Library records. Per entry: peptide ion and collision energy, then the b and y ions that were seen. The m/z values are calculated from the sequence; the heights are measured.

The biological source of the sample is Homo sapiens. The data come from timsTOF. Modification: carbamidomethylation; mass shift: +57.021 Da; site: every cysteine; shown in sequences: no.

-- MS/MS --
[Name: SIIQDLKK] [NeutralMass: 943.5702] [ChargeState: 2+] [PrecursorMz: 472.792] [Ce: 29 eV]
| m/e | Relative intensity [%] | label |
| ---: | ---: | ---: |
| 857.5455 | 100 | y7 |
| 503.3188 | 64 | y4 |
| 442.2660 | 56 | b4 |
| 631.3774 | 48 | y5 |
| 744.4614 | 41 | y6 |

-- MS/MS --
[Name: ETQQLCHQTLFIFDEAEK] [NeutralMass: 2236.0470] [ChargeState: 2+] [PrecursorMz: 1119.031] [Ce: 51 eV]
| m/e | Relative intensity [%] | label |
| ---: | ---: | ---: |
| 347.1925 | 100 | y3 |
| 476.2351 | 84 | y4 |
| 851.4146 | 62 | y7 |
| 1111.5670 | 59 | y9 |
| 591.2620 | 55 | y5 |
| 738.3304 | 54 | y6 |
| 1239.5786 | 49 | b10 |
| 760.3294 | 21 | b6 |

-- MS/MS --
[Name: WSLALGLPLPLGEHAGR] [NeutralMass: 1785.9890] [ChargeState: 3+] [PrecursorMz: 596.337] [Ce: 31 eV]
| m/e | Relative intensity [%] | label |
| ---: | ---: | ---: |
| 700.9041 | 100 | y14++ |
| 836.4373 | 100 | y8 |
| 418.7223 | 89 | y8++ |
| 523.7907 | 67 | y10++ |
| 580.3328 | 63 | y11++ |
| 1046.5741 | 55 | y10 |
| 387.2027 | 47 | b3 |
| 628.3453 | 44 | b6 |
| 665.3855 | 42 | y13++ |
| 741.4294 | 35 | b7 |
| 800.9621 | 32 | y16++ |
| 458.2398 | 23 | b4 |
| 571.3239 | 20 | b5 |
| 739.3846 | 19 | y7 |
| 626.3005 | 8 | y6 |

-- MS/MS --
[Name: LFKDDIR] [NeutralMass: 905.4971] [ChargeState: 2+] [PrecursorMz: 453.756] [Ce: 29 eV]
| m/e | Relative intensity [%] | label |
| ---: | ---: | ---: |
| 646.3519 | 100 | y5 |
| 518.2569 | 51 | y4 |
| 288.2030 | 45 | y2 |
| 403.2299 | 25 | y3 |
| 793.4203 | 22 | y6 |
| 261.1598 | 19 | b2 |
| 389.2547 | 12 | b3 |
| 619.3086 | 12 | b5 |

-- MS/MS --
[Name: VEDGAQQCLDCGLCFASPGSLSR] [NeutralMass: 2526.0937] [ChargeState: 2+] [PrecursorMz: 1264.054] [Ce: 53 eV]
| m/e | Relative intensity [%] | label |
| ---: | ---: | ---: |
| 728.3210 | 100 | b7 |
| 519.2885 | 53 | y5 |
| 1081.5095 | 43 | y10 |
| 472.2038 | 42 | b5 |
| 616.3413 | 42 | y6 |
| 262.1510 | 41 | y2 |
| 703.3734 | 40 | y7 |
| 600.2624 | 40 | b6 |
| 888.3516 | 38 | b8 |
| 462.2671 | 36 | y4 |
| 774.4105 | 33 | y8 |
| 921.4789 | 30 | y9 |
| 1001.4357 | 27 | b9 |
| 1446.5988 | 19 | b13 |
| 1276.4933 | 14 | b11 |
| 1411.6456 | 8 | y13 |

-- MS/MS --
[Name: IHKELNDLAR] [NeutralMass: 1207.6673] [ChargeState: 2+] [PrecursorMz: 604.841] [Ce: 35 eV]
| m/e | Relative intensity [%] | label |
| ---: | ---: | ---: |
| 701.3940 | 100 | y6 |
| 958.5316 | 99 | y8 |
| 251.1503 | 45 | b2 |
| 508.2878 | 38 | b4 |
| 588.3100 | 36 | y5 |
| 830.4366 | 27 | y7 |

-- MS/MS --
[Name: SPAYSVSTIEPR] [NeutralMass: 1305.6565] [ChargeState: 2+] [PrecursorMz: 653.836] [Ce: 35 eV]
| m/e | Relative intensity [%] | label |
| ---: | ---: | ---: |
| 888.4785 | 100 | y8 |
| 1122.5790 | 83 | y10 |
| 1051.5419 | 65 | y9 |
| 419.1925 | 63 | b4 |
| 793.3727 | 59 | b8 |
| 702.3781 | 54 | y6 |
| 801.4465 | 41 | y7 |
| 906.4567 | 39 | b9 |
| 615.3461 | 10 | y5 |

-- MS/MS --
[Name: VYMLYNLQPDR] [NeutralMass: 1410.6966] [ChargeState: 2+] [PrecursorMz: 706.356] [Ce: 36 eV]
| m/e | Relative intensity [%] | label |
| ---: | ---: | ---: |
| 394.1795 | 100 | b3 |
| 515.2573 | 75 | y4 |
| 742.3842 | 69 | y6 |
| 628.3413 | 55 | y5 |
| 1018.5316 | 51 | y8 |
| 905.4476 | 45 | y7 |
| 670.3269 | 41 | b5 |
| 1149.5721 | 41 | y9 |
| 387.1987 | 34 | y3 |
| 263.1390 | 30 | b2 |
| 507.2636 | 6 | b4 |

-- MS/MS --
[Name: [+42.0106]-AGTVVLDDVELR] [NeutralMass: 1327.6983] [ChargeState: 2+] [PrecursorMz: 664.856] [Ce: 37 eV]
| m/e | Relative intensity [%] | label |
| ---: | ---: | ---: |
| 859.4520 | 100 | y7 |
| 746.3679 | 73 | y6 |
| 958.5204 | 71 | y8 |
| 631.3409 | 44 | y5 |
| 371.1925 | 30 | b4 |
| 1057.5887 | 25 | y9 |
| 516.3140 | 23 | y4 |
| 470.2609 | 17 | b5 |
| 272.1241 | 14 | b3 |
| 288.2030 | 10 | y2 |
| 417.2456 | 8 | y3 |
| 1215.6580 | 3 | y11 |
| 583.3450 | 3 | b6 |
| 1158.6365 | 3 | y10 |
| 698.3719 | 2 | b7 |
| 813.3989 | 2 | b8 |

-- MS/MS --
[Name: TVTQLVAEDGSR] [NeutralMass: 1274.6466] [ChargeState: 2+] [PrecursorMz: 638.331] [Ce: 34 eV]
| m/e | Relative intensity [%] | label |
| ---: | ---: | ---: |
| 733.3475 | 100 | y7 |
| 302.1711 | 44 | b3 |
| 430.2296 | 43 | b4 |
| 634.2791 | 41 | y6 |
| 319.1725 | 40 | y3 |
| 434.1994 | 36 | y4 |
| 846.4316 | 32 | y8 |
| 974.4902 | 31 | y9 |
| 713.4192 | 29 | b7 |
| 1075.5378 | 29 | y10 |
| 563.2420 | 29 | y5 |
| 543.3137 | 16 | b5 |

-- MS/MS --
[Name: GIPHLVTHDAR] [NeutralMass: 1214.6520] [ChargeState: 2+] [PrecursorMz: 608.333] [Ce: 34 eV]
| m/e | Relative intensity [%] | label |
| ---: | ---: | ---: |
| 811.4421 | 100 | y7 |
| 698.3580 | 85 | y6 |
| 599.2896 | 41 | y5 |
| 246.1561 | 22 | y2 |
| 1045.5537 | 21 | y9 |
| 498.2419 | 17 | y4 |
| 518.3085 | 14 | b5 |
| 948.5010 | 13 | y8 |
| 405.2245 | 11 | b4 |
| 617.3770 | 7 | b6 |
| 361.1830 | 6 | y3 |
| 970.5105 | 6 | b9 |
| 718.4246 | 4 | b7 |
| 855.4835 | 4 | b8 |
| 268.1656 | 4 | b3 |
| 1041.5476 | 2 | b10 |

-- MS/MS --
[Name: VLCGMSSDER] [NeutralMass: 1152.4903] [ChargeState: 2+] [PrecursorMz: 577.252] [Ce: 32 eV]
| m/e | Relative intensity [%] | label |
| ---: | ---: | ---: |
| 941.3452 | 100 | y8 |
| 419.1885 | 60 | y3 |
| 304.1616 | 49 | y2 |
| 506.2205 | 45 | y4 |
| 373.1904 | 38 | b3 |
| 724.2930 | 38 | y6 |
| 781.3145 | 35 | y7 |
| 593.2526 | 25 | y5 |

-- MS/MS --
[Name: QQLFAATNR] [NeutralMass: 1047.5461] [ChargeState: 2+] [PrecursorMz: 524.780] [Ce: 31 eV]
| m/e | Relative intensity [%] | label |
| ---: | ---: | ---: |
| 532.2838 | 100 | y5 |
| 461.2467 | 95 | y4 |
| 760.3988 | 81 | b7 |
| 390.2096 | 68 | y3 |
| 679.3522 | 62 | y6 |
| 920.4948 | 61 | y8 |
| 792.4363 | 54 | y7 |
| 874.4418 | 30 | b8 |

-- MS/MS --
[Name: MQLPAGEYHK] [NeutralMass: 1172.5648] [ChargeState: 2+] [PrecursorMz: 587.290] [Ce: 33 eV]
| m/e | Relative intensity [%] | label |
| ---: | ---: | ---: |
| 260.1064 | 100 | b2 |
| 801.3890 | 71 | y7 |
| 704.3362 | 67 | y6 |
| 447.2350 | 51 | y3 |
| 576.2776 | 36 | y4 |
| 633.2991 | 20 | y5 |
| 914.4730 | 18 | y8 |